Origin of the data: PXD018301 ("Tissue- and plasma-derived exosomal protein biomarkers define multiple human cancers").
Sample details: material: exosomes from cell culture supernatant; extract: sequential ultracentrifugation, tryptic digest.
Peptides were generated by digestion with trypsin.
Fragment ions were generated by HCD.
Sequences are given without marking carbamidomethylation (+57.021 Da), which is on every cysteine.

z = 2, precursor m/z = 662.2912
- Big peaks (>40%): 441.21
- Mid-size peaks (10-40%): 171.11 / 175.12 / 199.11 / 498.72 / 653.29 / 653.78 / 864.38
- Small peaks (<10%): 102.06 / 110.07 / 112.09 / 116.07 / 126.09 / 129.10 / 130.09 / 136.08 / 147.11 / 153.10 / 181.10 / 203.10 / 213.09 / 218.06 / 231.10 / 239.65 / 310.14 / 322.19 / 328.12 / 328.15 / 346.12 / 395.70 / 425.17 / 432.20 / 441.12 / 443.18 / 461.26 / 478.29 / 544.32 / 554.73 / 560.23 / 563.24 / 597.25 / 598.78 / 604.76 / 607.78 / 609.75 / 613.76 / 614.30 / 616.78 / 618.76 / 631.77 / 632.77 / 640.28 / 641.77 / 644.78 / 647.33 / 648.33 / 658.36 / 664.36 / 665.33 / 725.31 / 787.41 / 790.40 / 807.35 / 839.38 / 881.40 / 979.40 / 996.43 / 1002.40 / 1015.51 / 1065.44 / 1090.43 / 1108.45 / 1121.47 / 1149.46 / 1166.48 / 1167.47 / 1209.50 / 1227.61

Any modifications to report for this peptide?
The answer is no.

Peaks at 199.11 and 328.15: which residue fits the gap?
Subtraction gives 129.04, which matches the residue mass of glutamate (E) (129.04).

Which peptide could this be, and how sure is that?
PTEEGCGDRFR
Conf.: very strong

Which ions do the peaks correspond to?
175.12 = y1, 322.19 = y2, 478.29 = y3, 996.43 = y8, 498.72 = y8(2+), 563.24 = y9(2+), 613.76 = y10(2+), 199.11 = b2, 328.15 = b3, 1002.40 = b9, 1149.46 = b10, 461.26 = y3-NH3, 979.40 = y8-NH3, 1108.45 = y9-NH3, 554.73 = y9-NH3(2+), 1209.50 = y10-NH3, 604.76 = y10-H2O(2+), 181.10 = b2-H2O, 310.14 = b3-H2O, 171.11 = a2, 1121.47 = a10, 653.29 = parent-H2O(2+), 653.78 = parent-NH3(2+), 203.10 = internal TE-CO, 213.09 = internal TE-H2O, 218.06 = internal GC, 231.10 = internal TE, 102.06 = E immonium, 112.09 = R-NH3 immonium

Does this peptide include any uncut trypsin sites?
n = 1; after R9.

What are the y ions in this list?
y1, y2, y3, y8, y9 and y10.

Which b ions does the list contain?
b2, b3, b9 and b10.

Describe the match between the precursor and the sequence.
The m/z should be 662.2910 in theory, so the error is +0.4 ppm.